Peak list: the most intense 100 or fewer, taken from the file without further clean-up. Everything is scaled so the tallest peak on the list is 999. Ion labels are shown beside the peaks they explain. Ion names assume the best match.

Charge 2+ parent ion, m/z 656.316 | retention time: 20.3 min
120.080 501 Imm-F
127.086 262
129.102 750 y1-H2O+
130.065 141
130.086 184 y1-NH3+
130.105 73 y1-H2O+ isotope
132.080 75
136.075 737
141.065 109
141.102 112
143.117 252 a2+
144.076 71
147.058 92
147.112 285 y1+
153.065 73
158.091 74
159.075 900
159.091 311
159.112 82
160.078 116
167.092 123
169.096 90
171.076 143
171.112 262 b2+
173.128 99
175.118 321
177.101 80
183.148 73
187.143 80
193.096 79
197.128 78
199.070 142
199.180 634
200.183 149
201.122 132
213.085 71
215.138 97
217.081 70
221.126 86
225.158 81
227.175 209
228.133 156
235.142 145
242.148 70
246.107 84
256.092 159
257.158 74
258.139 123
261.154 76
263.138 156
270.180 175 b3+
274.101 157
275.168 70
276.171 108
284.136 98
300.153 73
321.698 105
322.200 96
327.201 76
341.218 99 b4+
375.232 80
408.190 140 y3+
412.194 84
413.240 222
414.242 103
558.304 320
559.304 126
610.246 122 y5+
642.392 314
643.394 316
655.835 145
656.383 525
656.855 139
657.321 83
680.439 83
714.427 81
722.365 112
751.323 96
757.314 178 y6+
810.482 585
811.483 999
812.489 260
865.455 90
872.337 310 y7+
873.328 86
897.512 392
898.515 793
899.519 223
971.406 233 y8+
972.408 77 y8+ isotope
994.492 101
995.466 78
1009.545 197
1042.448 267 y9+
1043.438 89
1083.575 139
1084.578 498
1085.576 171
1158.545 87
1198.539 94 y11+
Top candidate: IGVAVDFSDC[+71.0371]SK
Chance of being right: 75%

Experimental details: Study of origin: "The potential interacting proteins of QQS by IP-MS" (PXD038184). Derived from Arabidopsis thaliana. Experimental condition: material: anthers; time: flower stage 12-15; extract: immunoprecipitate. Cleaved with trypsin. Instrument used: LTQ. Fragmentation used: HCD.